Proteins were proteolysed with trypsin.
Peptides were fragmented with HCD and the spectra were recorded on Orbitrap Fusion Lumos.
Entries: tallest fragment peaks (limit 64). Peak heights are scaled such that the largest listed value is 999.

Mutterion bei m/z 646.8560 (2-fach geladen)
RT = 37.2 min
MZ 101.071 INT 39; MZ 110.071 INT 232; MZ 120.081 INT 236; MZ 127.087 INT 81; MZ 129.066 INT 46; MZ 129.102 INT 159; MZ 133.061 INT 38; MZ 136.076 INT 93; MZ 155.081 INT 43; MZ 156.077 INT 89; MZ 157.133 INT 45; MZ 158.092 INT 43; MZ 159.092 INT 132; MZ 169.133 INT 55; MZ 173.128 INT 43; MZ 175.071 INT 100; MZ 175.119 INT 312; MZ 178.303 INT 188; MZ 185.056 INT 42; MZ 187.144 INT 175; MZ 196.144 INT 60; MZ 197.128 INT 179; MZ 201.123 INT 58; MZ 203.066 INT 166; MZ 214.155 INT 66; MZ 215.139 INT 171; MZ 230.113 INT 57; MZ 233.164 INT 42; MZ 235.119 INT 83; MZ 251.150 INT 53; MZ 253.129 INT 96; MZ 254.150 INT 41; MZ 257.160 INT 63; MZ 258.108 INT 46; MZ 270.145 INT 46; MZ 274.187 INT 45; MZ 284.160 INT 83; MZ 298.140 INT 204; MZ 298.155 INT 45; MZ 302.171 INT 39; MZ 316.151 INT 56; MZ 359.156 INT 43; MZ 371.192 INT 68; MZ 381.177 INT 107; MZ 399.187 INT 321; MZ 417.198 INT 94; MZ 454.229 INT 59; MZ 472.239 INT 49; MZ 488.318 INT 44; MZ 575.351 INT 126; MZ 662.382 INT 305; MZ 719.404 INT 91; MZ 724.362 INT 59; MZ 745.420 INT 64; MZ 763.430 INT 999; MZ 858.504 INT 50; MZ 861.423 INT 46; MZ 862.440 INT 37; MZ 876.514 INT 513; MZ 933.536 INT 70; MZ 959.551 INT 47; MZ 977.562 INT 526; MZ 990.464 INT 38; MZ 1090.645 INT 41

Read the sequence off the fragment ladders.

At charge 2+, a precursor m/z of 646.8560 gives a neutral mass of 1291.697 Da.

From the C-terminus, the y series, with water plus one proton (19.018) as its origin:
y1 175.119: +156.101 = R
y2 274.187: +99.068 = V
y4 488.318: +214.131 = perhaps L/I + T (order unknown)
y5 575.351: +87.033 = S
y6 662.382: +87.031 = S
y7 763.430: +101.048 = T
y8 876.514: +113.084 = L/I
y9 977.562: +101.048 = T
y10 1090.645: +113.083 = L/I
What remains between the final y ion and the whole peptide (MH+)? 202.06 = perhaps A + M, or C + V, or D + S (order unknown)

Beginning at a proton (1.007), read the b ions from the N-terminus:
b2 203.066: +202.059 = perhaps A + M, or C + V, or D + S (order unknown)
b3 316.151: +113.085 = L/I
b4 417.198: +101.047 = T

These singly charged ions give only part of the sequence: {202.059}LTLTSS{214.131}VR. L stands for leucine or isoleucine, which have the same mass.

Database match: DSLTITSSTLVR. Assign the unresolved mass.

Gap 202.059 -> DS (202.059)
Gap 214.131 -> TL (214.132)
Whole peptide: calculated 1291.698 Da, measured 1291.697.

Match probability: 0.99
Matched peaks: 158.092 [y1-NH3], 173.128 [internal SL-CO], 175.071 [a2], 175.119 [y1], 185.056 [b2-H2O], 187.144 [internal LT-CO], 197.128 [internal LT-H2O], 201.123 [internal SL], 203.066 [b2], 215.139 [internal LT], 257.160 [y2-NH3], 274.187 [y2], 284.160 [internal SLT-H2O], 298.140 [b3-H2O], 302.171 [internal SLT], 316.151 [b3], 399.187 [b4-H2O], 417.198 [b4], 488.318 [y4], 575.351 [y5], 662.382 [y6], 745.420 [y7-H2O], 763.430 [y7], 858.504 [y8-H2O], 876.514 [y8], 959.551 [y9-H2O], 977.562 [y9], 1090.645 [y10]